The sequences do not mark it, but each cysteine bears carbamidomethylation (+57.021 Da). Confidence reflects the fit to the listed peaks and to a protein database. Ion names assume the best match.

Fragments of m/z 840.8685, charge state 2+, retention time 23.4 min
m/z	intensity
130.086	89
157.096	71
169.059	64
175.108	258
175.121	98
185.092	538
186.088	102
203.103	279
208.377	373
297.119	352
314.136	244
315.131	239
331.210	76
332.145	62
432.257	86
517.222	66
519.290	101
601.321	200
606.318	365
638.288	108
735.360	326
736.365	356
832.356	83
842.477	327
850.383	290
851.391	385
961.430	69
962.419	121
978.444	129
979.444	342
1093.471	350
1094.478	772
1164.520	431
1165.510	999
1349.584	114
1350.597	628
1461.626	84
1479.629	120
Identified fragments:
  185.092 b2-H2O
  1164.520 y11
  606.318 y6
  297.119 int EGQ-H2O
  1093.471 y10
  735.360 y7
  850.383 y8
  203.103 b2
  175.108 a2
  314.136 b3-H2O
  315.131 int EGQ
  978.444 y9
  1349.584 y13
  638.288 y12-NH3²⁺
  186.088 int GQ
  519.290 y5
  175.121 y1
  432.257 y4
  1461.626 y14-NH3
  832.356 precursor-NH3²⁺
  331.210 y3
  157.096 int GV
  961.430 y9-NH3
  517.222 b5
  332.145 b3
Proposed peptides:
- TTEGQADQDESSTGVR | very high, 99%
PTMs: none
Chemical formula: C64H105N21O32
Theoretical neutral mass: 1679.7235 Da
Error: -0.6 ppm
Explained intensity: 51%
Protein match: DUF2993 domain-containing protein (RAM_46210, A0A9R0P7L2)
Species: Amycolatopsis mediterranei
Measured neutral mass: 1679.722 Da

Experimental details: The sample is from Amycolatopsis mediterranei S699. The proteins were cleaved with trypsin. Acquisition was done on Q Exactive.